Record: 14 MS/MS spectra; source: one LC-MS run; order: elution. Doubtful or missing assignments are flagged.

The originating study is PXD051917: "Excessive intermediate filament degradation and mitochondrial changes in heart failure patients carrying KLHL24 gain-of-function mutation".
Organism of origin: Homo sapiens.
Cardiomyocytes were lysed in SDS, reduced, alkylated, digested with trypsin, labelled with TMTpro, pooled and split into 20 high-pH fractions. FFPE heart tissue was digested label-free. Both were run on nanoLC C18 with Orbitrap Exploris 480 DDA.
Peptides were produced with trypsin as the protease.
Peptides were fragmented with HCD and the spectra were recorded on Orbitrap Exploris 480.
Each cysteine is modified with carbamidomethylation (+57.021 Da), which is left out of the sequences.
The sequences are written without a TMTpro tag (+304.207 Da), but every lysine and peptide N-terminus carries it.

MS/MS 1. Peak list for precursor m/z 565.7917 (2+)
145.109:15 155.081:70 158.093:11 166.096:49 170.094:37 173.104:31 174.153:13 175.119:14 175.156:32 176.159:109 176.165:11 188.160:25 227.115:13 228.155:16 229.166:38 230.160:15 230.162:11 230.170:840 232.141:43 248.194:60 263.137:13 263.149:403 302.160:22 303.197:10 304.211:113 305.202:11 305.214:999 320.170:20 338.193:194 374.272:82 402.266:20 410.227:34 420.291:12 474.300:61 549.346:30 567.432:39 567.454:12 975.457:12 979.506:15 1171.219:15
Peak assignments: no ion series assigned
Best candidate: not identified

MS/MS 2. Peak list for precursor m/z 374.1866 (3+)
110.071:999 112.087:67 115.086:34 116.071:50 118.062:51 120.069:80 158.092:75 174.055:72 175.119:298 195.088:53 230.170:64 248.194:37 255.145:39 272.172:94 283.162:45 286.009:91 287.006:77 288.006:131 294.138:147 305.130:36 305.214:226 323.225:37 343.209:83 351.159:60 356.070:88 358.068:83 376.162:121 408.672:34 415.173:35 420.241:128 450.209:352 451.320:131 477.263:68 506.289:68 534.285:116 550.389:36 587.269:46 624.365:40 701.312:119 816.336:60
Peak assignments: no ion series assigned
Best candidate: unknown

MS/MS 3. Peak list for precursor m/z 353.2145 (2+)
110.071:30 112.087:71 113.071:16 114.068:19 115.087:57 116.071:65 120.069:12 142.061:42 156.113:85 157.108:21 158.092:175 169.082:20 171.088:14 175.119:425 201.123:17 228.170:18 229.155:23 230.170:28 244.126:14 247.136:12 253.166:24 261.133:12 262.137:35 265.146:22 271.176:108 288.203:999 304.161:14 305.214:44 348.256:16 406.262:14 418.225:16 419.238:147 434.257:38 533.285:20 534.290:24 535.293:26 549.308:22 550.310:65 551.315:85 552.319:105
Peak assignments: no ion series assigned
Best candidate: no confident match

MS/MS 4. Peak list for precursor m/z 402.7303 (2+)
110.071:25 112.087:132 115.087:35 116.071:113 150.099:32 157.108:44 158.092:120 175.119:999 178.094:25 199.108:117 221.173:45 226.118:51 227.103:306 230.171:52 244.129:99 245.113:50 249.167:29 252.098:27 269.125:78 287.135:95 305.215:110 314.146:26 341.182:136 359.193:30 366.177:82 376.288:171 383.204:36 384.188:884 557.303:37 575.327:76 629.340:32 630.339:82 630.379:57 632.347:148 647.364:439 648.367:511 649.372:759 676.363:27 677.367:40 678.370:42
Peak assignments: no ion series assigned
Best candidate: not identified

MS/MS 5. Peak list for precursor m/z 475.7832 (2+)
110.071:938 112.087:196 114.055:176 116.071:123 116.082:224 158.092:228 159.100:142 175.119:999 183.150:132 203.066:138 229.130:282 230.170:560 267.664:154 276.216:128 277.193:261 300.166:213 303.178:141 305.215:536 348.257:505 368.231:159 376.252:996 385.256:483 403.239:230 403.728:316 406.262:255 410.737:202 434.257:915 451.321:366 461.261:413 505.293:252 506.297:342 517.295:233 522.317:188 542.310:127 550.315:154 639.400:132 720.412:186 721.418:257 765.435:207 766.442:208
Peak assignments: no ion series assigned
Best candidate: unassigned

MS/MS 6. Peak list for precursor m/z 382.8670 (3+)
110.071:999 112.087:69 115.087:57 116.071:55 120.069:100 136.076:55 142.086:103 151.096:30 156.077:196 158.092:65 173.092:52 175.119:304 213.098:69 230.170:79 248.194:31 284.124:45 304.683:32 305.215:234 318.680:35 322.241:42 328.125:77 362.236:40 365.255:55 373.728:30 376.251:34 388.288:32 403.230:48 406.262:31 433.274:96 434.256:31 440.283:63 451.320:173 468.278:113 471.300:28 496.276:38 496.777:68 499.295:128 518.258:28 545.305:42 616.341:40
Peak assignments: no ion series assigned
Best candidate: unidentified

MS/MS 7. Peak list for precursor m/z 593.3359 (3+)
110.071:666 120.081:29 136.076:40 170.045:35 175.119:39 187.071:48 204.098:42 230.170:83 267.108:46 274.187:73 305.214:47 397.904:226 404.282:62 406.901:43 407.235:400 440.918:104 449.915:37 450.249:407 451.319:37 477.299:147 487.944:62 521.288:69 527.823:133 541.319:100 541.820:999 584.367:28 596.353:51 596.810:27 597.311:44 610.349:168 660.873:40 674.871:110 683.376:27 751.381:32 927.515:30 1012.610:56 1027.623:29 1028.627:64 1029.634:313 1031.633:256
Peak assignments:
204.098  y2 +NA
521.288  b2 +TD
477.299  b3 2+ +K
541.820  b4 2+ +E
610.349  b5 2+ +H
674.871  b6 2+ +E
187.071  y2-NH3
267.108  internal EH
110.071  imm H
305.214  tag ion
Best candidate: TDKEHELLNA (85%); alternatively none of these (15%)
Calculated monoisotopic mass: 1776.9867 Da
Error: -0.5 ppm
Matched intensity: 45%
Protein: Islet cell autoantigen 1 (ICA1, Q05084)
Protein positions: 474-483

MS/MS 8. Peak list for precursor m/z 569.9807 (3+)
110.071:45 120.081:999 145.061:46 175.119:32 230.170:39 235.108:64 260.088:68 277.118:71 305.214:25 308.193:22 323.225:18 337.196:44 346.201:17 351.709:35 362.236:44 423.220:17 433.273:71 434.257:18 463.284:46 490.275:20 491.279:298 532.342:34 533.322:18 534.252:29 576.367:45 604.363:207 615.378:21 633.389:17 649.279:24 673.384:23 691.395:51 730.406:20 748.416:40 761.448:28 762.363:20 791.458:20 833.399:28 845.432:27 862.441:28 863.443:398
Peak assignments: no ion series assigned
Best candidate: no reliable match
Part of the spectrum fits: QVTQLAIDTEER, 3+, precursor 569.65. Ions: y1 175.119, b2 532.342, y4 534.252, b3 633.389, y5 649.279, b4 761.448, y6 762.363, y7 833.399

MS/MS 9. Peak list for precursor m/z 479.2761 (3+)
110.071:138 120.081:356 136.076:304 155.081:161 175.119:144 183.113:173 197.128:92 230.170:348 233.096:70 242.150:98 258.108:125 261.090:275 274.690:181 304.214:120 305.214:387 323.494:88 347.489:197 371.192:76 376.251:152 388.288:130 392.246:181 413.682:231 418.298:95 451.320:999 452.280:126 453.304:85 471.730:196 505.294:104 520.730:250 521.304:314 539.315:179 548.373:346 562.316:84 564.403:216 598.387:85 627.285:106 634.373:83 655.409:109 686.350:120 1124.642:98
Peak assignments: no ion series assigned
Best candidate: no peptide assigned

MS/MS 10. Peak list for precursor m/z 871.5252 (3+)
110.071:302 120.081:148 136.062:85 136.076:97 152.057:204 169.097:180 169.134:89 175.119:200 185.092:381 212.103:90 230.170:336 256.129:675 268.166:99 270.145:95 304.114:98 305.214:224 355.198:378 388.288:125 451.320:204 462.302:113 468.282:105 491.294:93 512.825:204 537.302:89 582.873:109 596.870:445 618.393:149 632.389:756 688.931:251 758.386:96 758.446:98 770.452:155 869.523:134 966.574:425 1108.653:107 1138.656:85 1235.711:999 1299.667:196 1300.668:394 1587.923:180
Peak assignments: no ion series assigned
Best candidate: unknown

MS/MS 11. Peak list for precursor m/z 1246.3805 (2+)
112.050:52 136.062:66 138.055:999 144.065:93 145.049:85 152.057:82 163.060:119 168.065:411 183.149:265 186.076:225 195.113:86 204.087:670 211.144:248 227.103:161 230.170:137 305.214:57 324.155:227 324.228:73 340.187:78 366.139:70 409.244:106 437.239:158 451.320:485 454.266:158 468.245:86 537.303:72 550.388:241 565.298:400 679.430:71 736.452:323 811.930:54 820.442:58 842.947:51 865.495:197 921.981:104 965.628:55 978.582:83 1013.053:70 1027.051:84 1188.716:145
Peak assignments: no ion series assigned
Best candidate: no peptide assigned

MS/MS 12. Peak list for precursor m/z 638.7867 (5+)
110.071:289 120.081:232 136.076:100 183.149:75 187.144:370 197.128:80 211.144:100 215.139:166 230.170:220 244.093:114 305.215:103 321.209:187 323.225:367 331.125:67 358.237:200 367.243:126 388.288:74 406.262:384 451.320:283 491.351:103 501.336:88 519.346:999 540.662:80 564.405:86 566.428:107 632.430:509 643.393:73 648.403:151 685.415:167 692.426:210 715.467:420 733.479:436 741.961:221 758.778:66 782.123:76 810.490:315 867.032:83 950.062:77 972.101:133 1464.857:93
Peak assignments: no ion series assigned
Best candidate: no reliable match

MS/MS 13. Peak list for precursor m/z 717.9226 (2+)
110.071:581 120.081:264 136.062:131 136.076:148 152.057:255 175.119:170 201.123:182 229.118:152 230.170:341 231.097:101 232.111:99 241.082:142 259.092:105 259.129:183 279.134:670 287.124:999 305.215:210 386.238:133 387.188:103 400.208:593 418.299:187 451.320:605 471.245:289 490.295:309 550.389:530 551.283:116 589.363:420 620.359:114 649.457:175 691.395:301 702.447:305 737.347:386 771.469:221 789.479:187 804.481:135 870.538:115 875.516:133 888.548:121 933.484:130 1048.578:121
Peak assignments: no ion series assigned
Best candidate: not identified

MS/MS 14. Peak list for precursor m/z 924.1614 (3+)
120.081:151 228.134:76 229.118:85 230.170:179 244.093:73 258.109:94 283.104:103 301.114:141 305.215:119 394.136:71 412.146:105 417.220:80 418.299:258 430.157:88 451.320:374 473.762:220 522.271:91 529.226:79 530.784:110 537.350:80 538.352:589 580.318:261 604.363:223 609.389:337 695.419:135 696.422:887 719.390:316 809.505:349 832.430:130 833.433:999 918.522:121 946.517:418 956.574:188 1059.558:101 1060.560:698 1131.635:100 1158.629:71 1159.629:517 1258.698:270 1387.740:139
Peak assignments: no ion series assigned
Best candidate: no confident match
Part of the spectrum fits: LGEDNINVVEGNEQFISASK, 3+, precursor 924.49. Ions: y1 451.320, y2 538.352, b3 604.363, y3 609.389, y4 696.422, b4 719.390, y5 809.505, b5 833.433, b6 946.517, y6 956.574, b7 1060.560, b8 1159.629, b9 1258.698, b10 1387.740